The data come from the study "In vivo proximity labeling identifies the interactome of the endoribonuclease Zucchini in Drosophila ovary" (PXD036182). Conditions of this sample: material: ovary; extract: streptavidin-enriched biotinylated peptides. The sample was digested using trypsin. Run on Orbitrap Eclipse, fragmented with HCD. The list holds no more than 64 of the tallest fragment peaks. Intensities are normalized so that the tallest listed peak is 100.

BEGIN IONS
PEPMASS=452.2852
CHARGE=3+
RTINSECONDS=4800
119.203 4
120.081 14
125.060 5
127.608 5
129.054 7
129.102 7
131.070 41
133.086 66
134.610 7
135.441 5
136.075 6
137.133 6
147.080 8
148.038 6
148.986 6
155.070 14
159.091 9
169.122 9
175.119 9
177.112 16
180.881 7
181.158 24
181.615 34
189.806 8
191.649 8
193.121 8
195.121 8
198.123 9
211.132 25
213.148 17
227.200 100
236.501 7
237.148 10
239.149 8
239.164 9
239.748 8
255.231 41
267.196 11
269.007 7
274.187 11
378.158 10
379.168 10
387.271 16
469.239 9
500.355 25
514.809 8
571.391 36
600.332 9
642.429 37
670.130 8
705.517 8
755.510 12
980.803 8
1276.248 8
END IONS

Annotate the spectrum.
175.12 -> y1 +R, 274.19 -> y2 +V, 387.27 -> y3 +I, 500.36 -> y4 +L, 571.39 -> y5 +A, 642.43 -> y6 +A, 755.51 -> y7 +L, 600.33 -> b6, 469.24 -> b5-H2O

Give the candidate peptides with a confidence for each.
NSATLLLAALIVR (high)

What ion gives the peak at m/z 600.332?
The m/z 600.332 peak is b6, meaning the first 6 residues (NSATLL), charge 1+.

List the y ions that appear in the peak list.
y1, y2, y3, y4, y5, y6 and y7.